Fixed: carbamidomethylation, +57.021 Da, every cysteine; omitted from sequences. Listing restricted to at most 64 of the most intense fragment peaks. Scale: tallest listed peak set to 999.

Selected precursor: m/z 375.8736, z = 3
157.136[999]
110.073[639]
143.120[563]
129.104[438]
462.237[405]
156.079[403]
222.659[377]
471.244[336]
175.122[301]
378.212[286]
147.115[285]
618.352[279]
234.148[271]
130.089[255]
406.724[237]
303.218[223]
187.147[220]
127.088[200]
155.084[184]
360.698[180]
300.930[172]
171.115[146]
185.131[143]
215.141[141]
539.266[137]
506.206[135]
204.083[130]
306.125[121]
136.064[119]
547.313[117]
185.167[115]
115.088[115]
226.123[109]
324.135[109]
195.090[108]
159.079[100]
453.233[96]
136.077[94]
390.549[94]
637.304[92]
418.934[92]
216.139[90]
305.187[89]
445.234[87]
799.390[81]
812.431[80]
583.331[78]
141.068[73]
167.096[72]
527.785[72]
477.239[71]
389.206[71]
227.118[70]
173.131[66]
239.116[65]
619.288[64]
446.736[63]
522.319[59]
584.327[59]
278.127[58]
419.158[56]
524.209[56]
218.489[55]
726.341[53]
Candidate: unidentified
Observed mass: 1124.599 Da

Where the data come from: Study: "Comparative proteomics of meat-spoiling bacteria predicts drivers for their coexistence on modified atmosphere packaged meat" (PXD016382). Sample details: material: bacterial cells; medium: meat simulation medium; time: exponential growth phase. The peptides come from proteins digested with trypsin. Fragmentation was carried out by HCD, with Q Exactive HF-X as the instrument.